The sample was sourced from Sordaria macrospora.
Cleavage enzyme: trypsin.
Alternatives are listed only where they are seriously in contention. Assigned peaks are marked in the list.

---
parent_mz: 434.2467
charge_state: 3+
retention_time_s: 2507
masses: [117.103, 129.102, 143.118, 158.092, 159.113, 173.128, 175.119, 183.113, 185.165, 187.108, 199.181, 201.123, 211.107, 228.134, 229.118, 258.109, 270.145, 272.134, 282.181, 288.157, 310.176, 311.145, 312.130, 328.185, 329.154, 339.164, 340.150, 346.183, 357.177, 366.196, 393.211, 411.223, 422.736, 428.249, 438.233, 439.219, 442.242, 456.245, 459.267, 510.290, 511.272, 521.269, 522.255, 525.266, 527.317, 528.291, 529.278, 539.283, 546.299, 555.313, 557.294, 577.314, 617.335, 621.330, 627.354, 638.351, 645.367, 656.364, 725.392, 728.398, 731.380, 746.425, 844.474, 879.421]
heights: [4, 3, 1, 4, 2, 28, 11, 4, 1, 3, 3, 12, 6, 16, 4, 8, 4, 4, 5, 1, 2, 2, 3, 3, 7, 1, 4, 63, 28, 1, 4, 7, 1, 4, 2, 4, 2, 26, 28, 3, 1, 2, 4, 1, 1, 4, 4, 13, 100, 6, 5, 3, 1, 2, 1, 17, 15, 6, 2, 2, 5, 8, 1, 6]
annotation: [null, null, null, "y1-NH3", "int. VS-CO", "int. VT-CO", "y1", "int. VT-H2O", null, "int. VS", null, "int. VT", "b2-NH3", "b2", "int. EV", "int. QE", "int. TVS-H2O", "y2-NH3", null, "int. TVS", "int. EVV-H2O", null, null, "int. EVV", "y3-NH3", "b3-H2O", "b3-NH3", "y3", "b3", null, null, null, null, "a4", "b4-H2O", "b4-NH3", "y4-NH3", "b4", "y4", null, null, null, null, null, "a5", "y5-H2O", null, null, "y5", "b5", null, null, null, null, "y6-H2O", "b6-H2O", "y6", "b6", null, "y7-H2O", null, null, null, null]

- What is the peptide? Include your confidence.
  VQEVVTVSLGNR
Match confidence: almost certain, 99%
Next best: none found

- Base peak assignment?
  The peak at m/z 546.299 belongs to y5, i.e. the last 5 residues (SLGNR), charge 1+.

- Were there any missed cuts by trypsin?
  No missed cleavages.

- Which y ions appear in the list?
  y1, y3, y4, y5 and y6.

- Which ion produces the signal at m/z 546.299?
  At m/z 546.299: y5, corresponding to the last 5 residues (SLGNR), charge 1+.